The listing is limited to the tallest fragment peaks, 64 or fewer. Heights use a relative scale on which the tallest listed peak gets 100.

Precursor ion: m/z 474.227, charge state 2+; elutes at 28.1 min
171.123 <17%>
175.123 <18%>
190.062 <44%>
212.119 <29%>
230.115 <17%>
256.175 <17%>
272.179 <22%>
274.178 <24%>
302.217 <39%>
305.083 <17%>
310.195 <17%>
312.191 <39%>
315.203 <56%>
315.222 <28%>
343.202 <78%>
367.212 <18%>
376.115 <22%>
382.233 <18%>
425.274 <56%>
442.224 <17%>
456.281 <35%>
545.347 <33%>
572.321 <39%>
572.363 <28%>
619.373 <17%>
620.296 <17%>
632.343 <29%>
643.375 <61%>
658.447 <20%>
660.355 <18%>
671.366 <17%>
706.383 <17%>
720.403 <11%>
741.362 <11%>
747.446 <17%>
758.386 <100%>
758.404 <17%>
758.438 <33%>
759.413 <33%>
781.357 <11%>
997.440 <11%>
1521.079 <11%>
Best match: (+42.01)-M(+15.99)DAFLHR, 0.99
PTMs: acetylation on the N-terminus and oxidation on M1
Elemental formula: C41H62N12O12S
Matched intensity: 36%
Measured neutral mass: 946.439 Da
Order not fixed by the main ion series: none
Fragment annotation: y(6) = 758.386, y(5) = 643.375, y(3) = 425.274, b(1) = 190.062, y(2) = 312.191, y(4) = 572.321, b(3) = 376.115, y(1) = 175.123, b(2) = 305.083, p-CH4SO++ = 442.224, y(6)-NH3 = 741.362

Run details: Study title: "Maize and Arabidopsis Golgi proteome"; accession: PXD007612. Species in the dataset: Arabidopsis thaliana and Zea mays. Proteolysis was carried out with trypsin. Measured on TripleTOF 5600.